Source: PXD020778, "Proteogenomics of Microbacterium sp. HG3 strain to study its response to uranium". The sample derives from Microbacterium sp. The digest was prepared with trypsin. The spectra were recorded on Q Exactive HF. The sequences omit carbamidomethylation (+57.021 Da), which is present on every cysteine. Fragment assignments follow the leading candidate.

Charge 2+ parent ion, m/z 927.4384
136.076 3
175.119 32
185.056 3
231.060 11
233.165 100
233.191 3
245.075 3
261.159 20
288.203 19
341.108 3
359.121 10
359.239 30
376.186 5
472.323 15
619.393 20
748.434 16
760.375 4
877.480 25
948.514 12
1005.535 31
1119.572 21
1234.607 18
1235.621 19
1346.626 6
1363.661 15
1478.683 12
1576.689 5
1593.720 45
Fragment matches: 175.119 (y1 +R), 288.203 (y2 +L), 359.239 (y3 +A), 472.323 (y4 +L), 619.393 (y5 +F), 748.434 (y6 +E), 877.480 (y7 +E), 948.514 (y8 +A), 1005.535 (y9 +G), 1119.572 (y10 +N), 1234.607 (y11 +D), 1363.661 (y12 +Q(+0.98)), 1478.683 (y13 +D), 1593.720 (y14 +D), 261.159 (b2 +FI), 376.186 (b3 +D), 1346.626 (y12-NH3), 1576.689 (y14-NH3), 233.165 (a2), 231.060 (internal DD), 245.075 (internal DQ(+0.98)), 359.121 (internal Q(+0.98)DN), 1235.621 (y11 isotope)
Leading candidate: FIDDQ(+0.98)DNGAEEFLALR
Est. probability: 0.95
Error: +7.7 ppm; Intensity explained: 97%; Bonds covered: 14 of 15; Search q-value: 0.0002